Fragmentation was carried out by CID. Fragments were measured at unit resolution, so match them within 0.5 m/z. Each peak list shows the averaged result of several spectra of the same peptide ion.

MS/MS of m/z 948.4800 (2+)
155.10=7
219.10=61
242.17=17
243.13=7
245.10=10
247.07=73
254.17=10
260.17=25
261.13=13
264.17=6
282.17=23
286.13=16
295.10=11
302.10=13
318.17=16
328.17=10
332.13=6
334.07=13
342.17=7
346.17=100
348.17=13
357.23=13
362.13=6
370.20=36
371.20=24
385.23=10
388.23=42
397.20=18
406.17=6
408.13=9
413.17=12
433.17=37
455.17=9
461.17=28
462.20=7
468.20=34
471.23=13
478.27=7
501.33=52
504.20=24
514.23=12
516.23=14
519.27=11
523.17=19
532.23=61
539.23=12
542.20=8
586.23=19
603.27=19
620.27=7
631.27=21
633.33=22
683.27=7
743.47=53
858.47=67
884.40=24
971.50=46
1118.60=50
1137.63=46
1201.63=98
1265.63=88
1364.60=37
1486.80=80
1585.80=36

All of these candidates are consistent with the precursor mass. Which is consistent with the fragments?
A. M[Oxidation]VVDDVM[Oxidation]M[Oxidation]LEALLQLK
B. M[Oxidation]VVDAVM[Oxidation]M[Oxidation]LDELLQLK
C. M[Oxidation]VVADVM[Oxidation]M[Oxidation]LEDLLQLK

Final answer: B, M[Oxidation]VVDAVM[Oxidation]M[Oxidation]LDELLQLK.

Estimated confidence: very strong
Ion assignments: [(219.10, "a2"), (242.17, "y2-H2O"), (247.07, "b2"), (260.17, "y2"), (318.17, "a3"), (328.17, "b3-H2O"), (346.17, "b3"), (370.20, "y3-H2O"), (388.23, "y3"), (433.17, "a4"), (461.17, "b4"), (462.20, "b4 M+1"), (501.33, "y4"), (504.20, "a5"), (514.23, "b5-H2O"), (532.23, "b5"), (603.27, "a6"), (631.27, "b6"), (633.33, "y10 2+"), (683.27, "y11 2+"), (743.47, "y6"), (858.47, "y7"), (971.50, "y8"), (1118.60, "y9"), (1265.63, "y10"), (1364.60, "y11")]